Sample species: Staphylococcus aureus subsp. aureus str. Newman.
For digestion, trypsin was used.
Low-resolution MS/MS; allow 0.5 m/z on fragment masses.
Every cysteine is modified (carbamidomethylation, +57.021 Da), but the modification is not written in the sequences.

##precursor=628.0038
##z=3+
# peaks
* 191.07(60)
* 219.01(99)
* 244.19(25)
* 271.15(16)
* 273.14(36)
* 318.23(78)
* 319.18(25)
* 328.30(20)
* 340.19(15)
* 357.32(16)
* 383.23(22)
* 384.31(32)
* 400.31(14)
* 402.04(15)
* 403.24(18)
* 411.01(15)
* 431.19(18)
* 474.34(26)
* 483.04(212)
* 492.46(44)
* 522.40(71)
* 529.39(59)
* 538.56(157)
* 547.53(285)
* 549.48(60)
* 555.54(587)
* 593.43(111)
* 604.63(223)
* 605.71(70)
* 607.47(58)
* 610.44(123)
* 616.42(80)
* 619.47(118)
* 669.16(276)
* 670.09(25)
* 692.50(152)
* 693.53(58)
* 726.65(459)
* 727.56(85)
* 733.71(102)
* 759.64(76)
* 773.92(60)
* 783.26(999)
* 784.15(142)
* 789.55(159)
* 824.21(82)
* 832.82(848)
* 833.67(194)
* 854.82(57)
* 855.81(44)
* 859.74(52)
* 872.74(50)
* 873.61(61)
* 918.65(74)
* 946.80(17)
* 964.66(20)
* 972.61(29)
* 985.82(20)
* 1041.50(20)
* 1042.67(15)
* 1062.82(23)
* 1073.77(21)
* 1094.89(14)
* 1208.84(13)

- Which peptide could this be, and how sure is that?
  1. AFVIDKDESGKVTPTFK: 0.99

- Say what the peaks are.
  492.46: y_4+
593.43: y_5+
692.50: y_6+
964.66: y_9+
483.04: y_9++
547.53: y_10++
669.16: y_12++
726.65: y_13++
783.26: y_14++
832.82: y_15++
555.54: y_15+++
318.23: b_3+
789.55: b_7+
918.65: b_8+
538.56: y_10-H2O++
604.63: y_16+++ or y_11++
693.53: y_6+ isotope

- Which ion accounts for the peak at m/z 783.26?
  The ion observed at m/z 783.26 is y_14++. It represents the last 14 residues (IDKDESGKVTPTFK), charge 2+.

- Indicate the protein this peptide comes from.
  Zinc-containing alcohol dehydrogenase superfamily protein (NWMN_2272, A0A0H3KA68), residues 7 to 23.

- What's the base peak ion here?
  The signal at m/z 783.26 is annotated y_14++: the last 14 residues (IDKDESGKVTPTFK), charge 2+.